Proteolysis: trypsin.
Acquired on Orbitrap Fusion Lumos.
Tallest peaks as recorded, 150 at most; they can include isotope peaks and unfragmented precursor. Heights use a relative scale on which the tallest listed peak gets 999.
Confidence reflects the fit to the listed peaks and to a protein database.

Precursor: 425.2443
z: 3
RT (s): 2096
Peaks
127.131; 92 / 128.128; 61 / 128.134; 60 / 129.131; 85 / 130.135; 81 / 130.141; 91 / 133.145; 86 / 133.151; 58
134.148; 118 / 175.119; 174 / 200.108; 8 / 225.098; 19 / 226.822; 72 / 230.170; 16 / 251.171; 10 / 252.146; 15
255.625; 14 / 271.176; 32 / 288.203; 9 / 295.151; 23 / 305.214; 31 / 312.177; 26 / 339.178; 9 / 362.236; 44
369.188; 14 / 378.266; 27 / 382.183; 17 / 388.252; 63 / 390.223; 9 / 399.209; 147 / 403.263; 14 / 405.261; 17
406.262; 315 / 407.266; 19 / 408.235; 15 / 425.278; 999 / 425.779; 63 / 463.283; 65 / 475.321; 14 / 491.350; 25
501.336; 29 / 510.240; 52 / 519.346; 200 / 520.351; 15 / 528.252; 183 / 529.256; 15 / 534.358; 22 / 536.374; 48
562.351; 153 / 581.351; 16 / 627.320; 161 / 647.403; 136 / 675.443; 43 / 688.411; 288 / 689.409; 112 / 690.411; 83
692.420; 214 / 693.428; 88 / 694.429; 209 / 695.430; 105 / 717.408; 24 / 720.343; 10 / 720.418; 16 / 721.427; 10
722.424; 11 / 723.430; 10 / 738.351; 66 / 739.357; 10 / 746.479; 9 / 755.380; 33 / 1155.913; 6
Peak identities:
175.119 y1 +R
312.177 y2 +H
399.209 y3 +S
200.108 y3^2+
528.252 y4 +E
627.320 y5 +V
755.380 y6 +Q
406.262 b1 +(+304.21)-T
519.346 b2 +L
647.403 b3 +Q
746.479 b4 +V
295.151 y2-17
382.183 y3-17
510.240 y4-18
255.625 y4-18^2+
738.351 y6-17
369.188 y6-18^2+
501.336 b2-18
378.266 a1
491.350 a2
225.098 internal SH
305.214 cleaved tag
127.131 tag reporter
128.128 tag reporter
128.134 tag reporter
129.131 tag reporter
130.135 tag reporter
130.141 tag reporter
133.145 tag reporter
133.151 tag reporter
134.148 tag reporter
407.266 b1 M+1
520.351 b2 M+1
529.256 y4 M+1
739.357 y6-17 M+1
Sequence: (+304.21)-TLQVESHR, 99%
Modified residues: a TMTpro tag on the N-terminus
Precursor mass error: -0.0 ppm
Intensity explained: 46%
Backbone bonds with an ion: 7 of 7
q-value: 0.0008
Precursor neutral mass: 1272.711 Da